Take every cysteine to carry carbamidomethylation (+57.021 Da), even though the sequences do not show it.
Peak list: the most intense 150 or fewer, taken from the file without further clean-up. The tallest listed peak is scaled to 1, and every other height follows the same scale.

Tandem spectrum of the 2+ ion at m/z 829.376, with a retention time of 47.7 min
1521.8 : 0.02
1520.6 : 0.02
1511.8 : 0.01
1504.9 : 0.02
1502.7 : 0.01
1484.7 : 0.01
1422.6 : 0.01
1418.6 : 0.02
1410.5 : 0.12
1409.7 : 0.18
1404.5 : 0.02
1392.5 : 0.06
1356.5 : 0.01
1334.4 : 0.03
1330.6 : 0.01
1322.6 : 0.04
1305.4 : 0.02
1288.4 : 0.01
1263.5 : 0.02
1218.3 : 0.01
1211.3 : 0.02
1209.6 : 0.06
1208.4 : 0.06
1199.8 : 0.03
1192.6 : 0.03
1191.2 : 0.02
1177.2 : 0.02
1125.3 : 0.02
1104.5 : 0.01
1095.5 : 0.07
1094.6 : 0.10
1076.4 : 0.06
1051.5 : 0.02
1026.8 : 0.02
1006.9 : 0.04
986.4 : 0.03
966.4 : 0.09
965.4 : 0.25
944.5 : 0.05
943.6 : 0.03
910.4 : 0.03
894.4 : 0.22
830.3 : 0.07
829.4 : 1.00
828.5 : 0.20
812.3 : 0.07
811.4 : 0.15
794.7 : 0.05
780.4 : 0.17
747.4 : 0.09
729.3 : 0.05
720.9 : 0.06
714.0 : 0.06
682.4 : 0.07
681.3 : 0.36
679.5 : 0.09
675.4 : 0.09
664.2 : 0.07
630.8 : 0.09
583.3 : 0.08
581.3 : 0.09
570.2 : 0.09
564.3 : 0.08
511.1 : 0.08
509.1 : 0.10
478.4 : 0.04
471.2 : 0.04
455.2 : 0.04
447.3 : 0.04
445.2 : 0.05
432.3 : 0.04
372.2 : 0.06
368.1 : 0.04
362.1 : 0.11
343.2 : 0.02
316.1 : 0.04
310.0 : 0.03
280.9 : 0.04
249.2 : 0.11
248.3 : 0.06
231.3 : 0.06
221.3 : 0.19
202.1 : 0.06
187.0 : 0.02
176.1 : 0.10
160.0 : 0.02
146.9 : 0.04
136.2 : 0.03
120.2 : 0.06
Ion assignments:
146.9,y1 +K
248.3,y2 +T
362.1,y3 +N
509.1,y4 +F
681.3,y6 +GS(+27.99)
780.4,y7 +V
894.4,y8 +N
965.4,y9 +A
1094.6,y10 +E
1208.4,y11 +N
1322.6,y12 +N
1409.7,y13 +S
249.2,b2 +FT
564.3,b5 +SNN
1511.8,b14
664.2,y6-NH3
1076.4,y10-H2O
432.3,b4-H2O
675.4,b6-H2O
221.3,a2
682.4,y6 iso1
966.4,y9 iso1
1095.5,y10 iso1
Sequence: FTSNNEANVGS(+27.99)FNTK
Confidence in the match: high, 85%
Not ruled out: none of these - very low, 15%
Chemical formula: C70H104N20O27
Monoisotopic mass: 1656.7380 Da
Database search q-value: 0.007
Measured neutral mass: 1656.737 Da

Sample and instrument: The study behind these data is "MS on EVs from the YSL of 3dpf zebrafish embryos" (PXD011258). The origin of the sample is Danio rerio. Recorded for this sample: material: extracellular vesicles. Proteolysis: trypsin. MS instrument: LTQ Orbitrap | fragmentation: HCD. Low-resolution MS/MS; allow 0.5 m/z on fragment masses.